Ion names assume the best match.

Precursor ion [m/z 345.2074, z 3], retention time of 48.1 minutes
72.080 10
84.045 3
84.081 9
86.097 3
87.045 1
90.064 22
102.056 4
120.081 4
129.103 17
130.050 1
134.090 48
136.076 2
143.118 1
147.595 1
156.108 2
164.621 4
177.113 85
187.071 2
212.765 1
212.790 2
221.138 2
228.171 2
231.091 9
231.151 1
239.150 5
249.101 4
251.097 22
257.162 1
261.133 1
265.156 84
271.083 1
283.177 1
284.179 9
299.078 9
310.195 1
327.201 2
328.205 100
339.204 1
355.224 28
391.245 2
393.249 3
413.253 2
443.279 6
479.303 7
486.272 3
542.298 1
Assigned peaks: 265.156 y2, 393.249 y3, 257.162 b2, 413.253 b4, 542.298 b5, 239.150 b2-H2O, 339.204 p-H2O^3+, 72.080 imm(V), 84.045 imm(E-H2O), 84.081 imm(K-NH3), 102.056 imm(E), 120.081 imm(F)
Sequences that fit:
- KQVGEVKFV 0.99
Modifications: none; Theoretical neutral mass: 1032.5968 Da; Precursor error: +3.5 ppm; Explained intensity: 24%; Cleavages seen: 5 of 8; Protein match: Splicing regulatory glutamine/lysine-rich protein 1 (SREK1, Q8WXA9); Measured neutral mass: 1032.600 Da; Stretches of unproven order: K1-Q2, V3-G4, F8-V9

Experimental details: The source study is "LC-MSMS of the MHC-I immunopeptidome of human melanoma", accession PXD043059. The analysed material came from Homo sapiens. No protease step here; the peptides were measured undigested. Run on orbitrap.